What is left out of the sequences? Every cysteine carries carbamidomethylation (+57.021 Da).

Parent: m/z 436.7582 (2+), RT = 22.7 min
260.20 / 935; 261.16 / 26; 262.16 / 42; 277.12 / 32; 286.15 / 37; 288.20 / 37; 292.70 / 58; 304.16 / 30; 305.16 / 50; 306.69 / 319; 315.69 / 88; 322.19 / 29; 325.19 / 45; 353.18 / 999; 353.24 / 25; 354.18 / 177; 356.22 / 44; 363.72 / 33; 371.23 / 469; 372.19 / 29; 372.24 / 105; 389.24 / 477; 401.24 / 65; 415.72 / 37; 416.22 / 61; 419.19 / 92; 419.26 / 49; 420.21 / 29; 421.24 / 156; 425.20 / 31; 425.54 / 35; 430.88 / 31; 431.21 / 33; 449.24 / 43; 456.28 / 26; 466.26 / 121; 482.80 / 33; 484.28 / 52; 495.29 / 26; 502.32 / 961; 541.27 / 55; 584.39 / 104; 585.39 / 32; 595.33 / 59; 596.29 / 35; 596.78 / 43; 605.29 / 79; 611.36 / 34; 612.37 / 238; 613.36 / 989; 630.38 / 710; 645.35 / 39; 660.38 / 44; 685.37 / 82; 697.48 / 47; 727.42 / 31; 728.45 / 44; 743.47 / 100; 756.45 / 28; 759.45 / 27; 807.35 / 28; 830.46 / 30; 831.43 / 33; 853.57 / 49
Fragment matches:
260.20: y2 +LK
389.24: y3 +E
502.32: y4 +L
630.38: y5 +Q
315.69: y5^2
743.47: y6 +L
484.28: b4
612.37: y5-H2O
613.36: y5-NH3
306.69: y5-H2O^2
363.72: y6-NH3^2
353.18: b3-H2O
596.29: b5-NH3
456.28: a4
356.22: internal LEL
Top candidate: ELQLELK
ID confidence: 0.99
Could also be: none in contention
Modified residues: none; Formula: C39H69N9O13; Mass error: +0.4 ppm; Protein's organism: Myxococcus xanthus; Stretches of unproven order: L6-K7

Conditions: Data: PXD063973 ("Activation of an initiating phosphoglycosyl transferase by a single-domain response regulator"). The sample analysed here came from Myxococcus xanthus DK 1622. Recorded for this sample: strain: DK1622 background; material: cells. The digest was prepared with trypsin. MS instrument: Orbitrap Exploris 480 | fragmentation: HCD.